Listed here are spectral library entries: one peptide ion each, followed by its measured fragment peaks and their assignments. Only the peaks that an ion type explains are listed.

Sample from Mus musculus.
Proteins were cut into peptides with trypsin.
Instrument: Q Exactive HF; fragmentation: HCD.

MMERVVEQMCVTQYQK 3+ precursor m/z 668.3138
(101.0713) 0.39 immonium Q
(102.0554) 0.16 immonium E
(104.0533) 1.00 immonium M
(129.1024) 0.35 y1-H2O
(130.0864) 0.21 y1-NH3
(136.0758) 0.32 immonium Y
(147.1128) 0.45 y1
(173.1286) 0.25 int VT-CO
(201.1233) 0.21 int VT
(230.1134) 0.20 int TQ
(235.0574) 0.08 int MC
(235.0917) 0.24 a2
(240.0972) 0.13 int EQ-H2O
(257.1609) 0.09 y2-H2O
(258.1084) 0.10 int EQ
(258.1447) 0.18 y2-NH3
(263.0876) 0.12 b2
(275.1719) 0.17 y2
(292.1295) 0.13 int QY
(324.1540) 0.06 b5^2+
(438.2373) 0.34 y3
(502.2413) 0.18 b8^2+
(548.2327) 0.08 b4
(549.2670) 0.13 y4-NH3
(555.7552) 0.06 y9-H2O^2+
(566.2968) 0.17 y4
(647.2993) 0.23 b5
(650.3188) 0.08 y5-NH3
(718.3754) 0.09 a6
(746.3685) 0.45 b6
(766.4153) 0.56 y6
(847.4136) 0.10 a7
(852.4005) 0.07 y7-NH3
(862.4188) 0.08 y14-NH3^2+
(869.4188) 0.87 y7
(875.4129) 0.75 b7
(927.9305) 0.08 y15-NH3^2+
(928.4360) 0.14 y15-NH3^2+ M+1
(975.4779) 0.11 a8
(1000.4580) 0.34 y8
(1003.4719) 0.75 b8
(1111.4882) 0.06 y9-NH3
(1128.5122) 0.06 y9
(1134.5251) 0.11 b9
(1237.5242) 0.12 b10
Certainty: 0.99

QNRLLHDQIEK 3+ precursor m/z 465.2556
(101.0715) 0.31 a1
(102.0553) 0.26 immonium E
(110.0716) 0.71 immonium H
(129.1024) 1.00 y1-H2O
(130.0863) 0.76 y1-NH3
(147.1127) 0.79 y1
(244.0932) 0.15 int DQ
(253.0931) 0.05 int HD
(258.1434) 0.18 y2-H2O
(276.1561) 0.11 y2
(357.1764) 0.05 int DQI
(385.1964) 0.15 y6^2+
(430.2332) 0.13 b7-H2O^2+
(430.7271) 0.24 b7-NH3^2+
(439.2359) 0.30 b7^2+
(459.2523) 0.39 prec-H2O^3+
(459.5832) 0.79 prec-NH3^3+
(489.2679) 0.20 y8-H2O^2+
(494.2606) 0.17 b8-H2O^2+
(494.7552) 0.43 b8-NH3^2+
(500.2708) 0.05 y4-NH3
(503.2645) 0.69 b8^2+
(512.2970) 0.15 b4
(550.8009) 0.05 b9-H2O^2+
(551.2968) 0.11 b9-NH3^2+
(559.8105) 0.15 b9^2+
(608.3544) 0.16 b5-NH3
(615.3179) 0.11 b10-H2O^2+
(615.8194) 0.15 b10-NH3^2+
(624.3363) 0.21 b10^2+
(625.3820) 0.28 b5
(632.3255) 0.31 y5
(769.3846) 0.15 y6
Certainty: 0.99